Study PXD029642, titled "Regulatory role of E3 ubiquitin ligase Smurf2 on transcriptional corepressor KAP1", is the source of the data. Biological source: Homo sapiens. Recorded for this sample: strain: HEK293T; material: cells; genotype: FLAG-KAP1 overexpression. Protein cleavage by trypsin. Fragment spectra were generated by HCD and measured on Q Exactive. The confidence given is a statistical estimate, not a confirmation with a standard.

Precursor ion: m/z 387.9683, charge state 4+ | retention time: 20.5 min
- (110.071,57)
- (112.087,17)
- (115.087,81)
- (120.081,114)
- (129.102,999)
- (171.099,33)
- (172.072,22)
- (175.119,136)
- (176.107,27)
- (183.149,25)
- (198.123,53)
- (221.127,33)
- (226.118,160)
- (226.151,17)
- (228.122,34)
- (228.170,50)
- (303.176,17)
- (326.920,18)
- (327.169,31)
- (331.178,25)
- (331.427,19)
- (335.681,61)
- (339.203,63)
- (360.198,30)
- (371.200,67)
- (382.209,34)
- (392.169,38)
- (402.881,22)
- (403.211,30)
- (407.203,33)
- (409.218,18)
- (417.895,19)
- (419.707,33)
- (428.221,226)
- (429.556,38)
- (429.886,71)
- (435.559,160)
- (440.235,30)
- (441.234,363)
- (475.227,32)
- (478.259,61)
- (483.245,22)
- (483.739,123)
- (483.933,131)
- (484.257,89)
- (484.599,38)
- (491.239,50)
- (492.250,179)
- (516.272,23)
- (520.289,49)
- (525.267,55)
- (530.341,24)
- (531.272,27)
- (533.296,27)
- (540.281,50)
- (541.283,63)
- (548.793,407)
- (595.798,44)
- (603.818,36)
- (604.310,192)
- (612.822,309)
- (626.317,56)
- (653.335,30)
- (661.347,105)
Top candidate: VKPQLQNAHAMRR, 99%
Formula: C65H113N25O17S
Monoisotopic mass: 1547.8467 Da
Precursor mass error: -1.7 ppm
Bond coverage: 10 of 12
Protein: Pogo transposable element with KRAB domain (POGK, Q9P215)
Position in protein: 237-249
Organism: Homo sapiens
Precursor neutral mass: 1547.844 Da
Order taken from the database: A10-R12
Peak labels:
- (110.071,57) (imm. H)
- (112.087,17) (imm. R-NH3)
- (115.087,81) (?)
- (120.081,114) (?)
- (129.102,999) (?)
- (171.099,33) (?)
- (172.072,22) (?)
- (175.119,136) (y1)
- (176.107,27) (?)
- (183.149,25) (?)
- (198.123,53) (PQ-CO internal)
- (221.127,33) (?)
- (226.118,160) (PQ internal)
- (226.151,17) (?)
- (228.122,34) (?)
- (228.170,50) (b2)
- (303.176,17) (?)
- (326.920,18) (?)
- (327.169,31) (y5-NH3++)
- (331.178,25) (y11++++)
- (331.427,19) (y11++++ isotope)
- (335.681,61) (y5++)
- (339.203,63) (b6-NH3++)
- (360.198,30) (?)
- (371.200,67) (y6++)
- (382.209,34) (?)
- (392.169,38) (?)
- (402.881,22) (?)
- (403.211,30) (?)
- (407.203,33) (?)
- (409.218,18) (?)
- (417.895,19) (?)
- (419.707,33) (y7-NH3++)
- (428.221,226) (y7++)
- (429.556,38) (?)
- (429.886,71) (?)
- (435.559,160) (?)
- (440.235,30) (?)
- (441.234,363) (y11+++)
- (475.227,32) (?)
- (478.259,61) (?)
- (483.245,22) (?)
- (483.739,123) (y8-NH3++)
- (483.933,131) (y12+++)
- (484.257,89) (?)
- (484.599,38) (?)
- (491.239,50) (?)
- (492.250,179) (y8++)
- (516.272,23) (y4-NH3)
- (520.289,49) (?)
- (525.267,55) (?)
- (530.341,24) (?)
- (531.272,27) (?)
- (533.296,27) (y4)
- (540.281,50) (y9-NH3++)
- (541.283,63) (?)
- (548.793,407) (y9++)
- (595.798,44) (?)
- (603.818,36) (?)
- (604.310,192) (y10-NH3++)
- (612.822,309) (y10++)
- (626.317,56) (?)
- (653.335,30) (y5-NH3)
- (661.347,105) (y11++)